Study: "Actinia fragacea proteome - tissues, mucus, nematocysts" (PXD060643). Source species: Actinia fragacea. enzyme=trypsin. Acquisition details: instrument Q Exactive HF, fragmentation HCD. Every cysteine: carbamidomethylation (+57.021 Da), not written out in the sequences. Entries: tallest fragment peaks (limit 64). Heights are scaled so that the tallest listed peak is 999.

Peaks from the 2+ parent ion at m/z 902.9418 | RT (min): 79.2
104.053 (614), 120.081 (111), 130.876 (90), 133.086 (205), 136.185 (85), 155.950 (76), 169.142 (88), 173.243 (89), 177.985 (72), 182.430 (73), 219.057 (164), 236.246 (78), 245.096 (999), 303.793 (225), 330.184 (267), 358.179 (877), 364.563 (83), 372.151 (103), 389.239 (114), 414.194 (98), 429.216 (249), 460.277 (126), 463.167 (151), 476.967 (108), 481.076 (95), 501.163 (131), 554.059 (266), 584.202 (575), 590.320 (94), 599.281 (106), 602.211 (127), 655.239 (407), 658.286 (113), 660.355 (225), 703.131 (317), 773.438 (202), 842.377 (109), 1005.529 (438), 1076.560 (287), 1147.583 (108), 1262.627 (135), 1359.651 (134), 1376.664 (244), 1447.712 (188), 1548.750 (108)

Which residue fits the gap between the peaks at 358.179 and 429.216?
The residue matching the gap of 71.037 is alanine (A), residue mass 71.037.

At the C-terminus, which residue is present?
Lysine [K].

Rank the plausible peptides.
1) (+42.01)-AMIANDAATMLAEALEK: 90%

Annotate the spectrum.
104.05 = immonium M, 245.10 = b2, 330.18 = a3, 358.18 = b3, 372.15 = int. ANDA, 389.24 = y3, 429.22 = b4, 460.28 = y4, 658.29 = b6, 660.36 = y6, 773.44 = y7, 1005.53 = y9, 1076.56 = y10, 1262.63 = y12, 1359.65 = y13-NH3, 1376.66 = y13, 1447.71 = y14

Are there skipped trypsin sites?
No, none.

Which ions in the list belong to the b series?
b2, b3, b4 and b6.